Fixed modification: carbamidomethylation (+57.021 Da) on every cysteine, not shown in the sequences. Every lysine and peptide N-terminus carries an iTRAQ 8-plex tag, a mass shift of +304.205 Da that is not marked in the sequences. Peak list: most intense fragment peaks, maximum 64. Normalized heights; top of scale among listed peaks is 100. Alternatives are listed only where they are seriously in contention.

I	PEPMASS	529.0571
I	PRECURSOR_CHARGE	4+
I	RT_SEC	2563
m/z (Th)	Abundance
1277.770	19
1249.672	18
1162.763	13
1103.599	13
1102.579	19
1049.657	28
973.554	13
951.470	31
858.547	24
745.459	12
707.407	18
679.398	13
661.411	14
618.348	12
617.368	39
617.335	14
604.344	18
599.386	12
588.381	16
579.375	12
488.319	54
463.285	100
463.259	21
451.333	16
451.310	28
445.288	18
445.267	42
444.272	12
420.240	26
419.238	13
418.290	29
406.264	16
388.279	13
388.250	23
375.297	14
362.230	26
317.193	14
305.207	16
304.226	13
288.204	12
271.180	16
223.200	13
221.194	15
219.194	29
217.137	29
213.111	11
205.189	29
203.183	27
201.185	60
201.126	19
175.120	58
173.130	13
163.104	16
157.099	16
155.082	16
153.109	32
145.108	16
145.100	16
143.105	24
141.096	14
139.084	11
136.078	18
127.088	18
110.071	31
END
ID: TGPFEDLKESLIR
Conf.: 99%
Mods: only the fixed ones
Chemical formula: C81[13C]14H157N23[15N]2O28
Precursor mass error: -2.2 ppm
Backbone bonds with an ion: 10 of 12
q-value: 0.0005
Protein match: Tyrosine-protein kinase (SYK, A0ABI7WW40)
Species: Felis catus
Precursor neutral mass: 2112.199 Da
Fragment annotation: 175.120 (y1), 288.204 (y2), 488.319 (y4), 617.368 (y5), 1049.657 (y6), 1162.763 (y7), 388.250 (y7(3+)), 1277.770 (y8), 406.264 (b1), 463.285 (b2), 707.407 (b4), 951.470 (b6), 271.180 (y2-NH3), 445.267 (b2-H2O)

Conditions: This one is from Felis catus. Proteolysis was carried out with trypsin. Instrument = TripleTOF 5600.